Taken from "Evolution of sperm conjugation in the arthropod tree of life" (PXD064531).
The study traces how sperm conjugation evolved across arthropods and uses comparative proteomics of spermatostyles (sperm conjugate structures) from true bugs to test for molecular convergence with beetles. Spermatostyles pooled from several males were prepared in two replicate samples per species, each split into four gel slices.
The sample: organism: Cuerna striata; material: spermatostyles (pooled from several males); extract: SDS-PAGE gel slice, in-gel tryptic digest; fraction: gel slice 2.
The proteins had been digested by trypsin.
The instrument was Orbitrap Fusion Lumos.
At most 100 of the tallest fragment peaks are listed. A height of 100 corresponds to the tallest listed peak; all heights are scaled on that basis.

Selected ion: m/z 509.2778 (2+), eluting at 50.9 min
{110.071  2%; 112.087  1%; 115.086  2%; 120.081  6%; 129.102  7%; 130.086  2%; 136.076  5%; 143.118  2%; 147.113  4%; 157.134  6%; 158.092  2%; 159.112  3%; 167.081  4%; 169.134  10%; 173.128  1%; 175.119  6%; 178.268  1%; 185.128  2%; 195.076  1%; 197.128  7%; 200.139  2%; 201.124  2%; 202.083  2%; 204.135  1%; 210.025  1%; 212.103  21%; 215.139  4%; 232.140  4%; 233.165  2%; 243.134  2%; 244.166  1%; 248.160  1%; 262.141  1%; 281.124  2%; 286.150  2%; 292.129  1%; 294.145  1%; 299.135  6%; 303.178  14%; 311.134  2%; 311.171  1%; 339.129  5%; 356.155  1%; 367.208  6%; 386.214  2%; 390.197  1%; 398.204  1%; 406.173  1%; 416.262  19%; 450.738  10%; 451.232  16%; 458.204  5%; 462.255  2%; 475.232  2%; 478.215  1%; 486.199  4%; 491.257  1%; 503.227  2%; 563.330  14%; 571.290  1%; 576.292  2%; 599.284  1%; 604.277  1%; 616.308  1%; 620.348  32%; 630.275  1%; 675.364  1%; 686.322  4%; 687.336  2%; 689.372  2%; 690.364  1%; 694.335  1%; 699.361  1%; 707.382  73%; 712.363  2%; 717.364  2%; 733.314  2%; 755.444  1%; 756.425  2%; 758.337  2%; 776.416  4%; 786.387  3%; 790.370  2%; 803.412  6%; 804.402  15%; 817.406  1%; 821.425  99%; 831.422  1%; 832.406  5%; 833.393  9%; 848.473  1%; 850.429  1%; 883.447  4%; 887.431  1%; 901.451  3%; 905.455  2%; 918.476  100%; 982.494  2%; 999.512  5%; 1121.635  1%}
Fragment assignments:
mz,ion
175.119,y1 +R
232.140,y2 +G
303.178,y3 +A
416.262,y4 +I
563.330,y5 +F
620.348,y6 +G
707.382,y7 +S
821.425,y8 +N
918.476,y9 +P
197.128,b2 +VP
311.171,b3 +N
398.204,b4 +S
158.092,y1-17
286.150,y3-17
689.372,y7-18
803.412,y8-18
804.402,y8-17
901.451,y9-17
450.738,y9-18^2
451.232,y9-17^2
294.145,b3-17
169.134,a2
157.134,IA-28 internal
185.128,IA internal
202.083,NS internal
212.103,PN internal
281.124,PNS-18 internal
292.129,SGF internal
299.135,PNS internal
356.155,PNSG internal
406.173,NSGF internal
503.227,PNSGF internal
616.308,PNSGFI internal
112.087,immonium R-17
120.081,immonium F
Match: VPNSGFIAGR
Assignment confidence: 99%
PTMs: none | Formula: C45H72N14O13 | Calculated monoisotopic mass: 1016.5403 Da | Mass error: +0.7 ppm | Backbone bonds with an ion: 9 of 9 | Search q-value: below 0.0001 | Neutral mass: 1016.541 Da | Order not shown by the fragments: none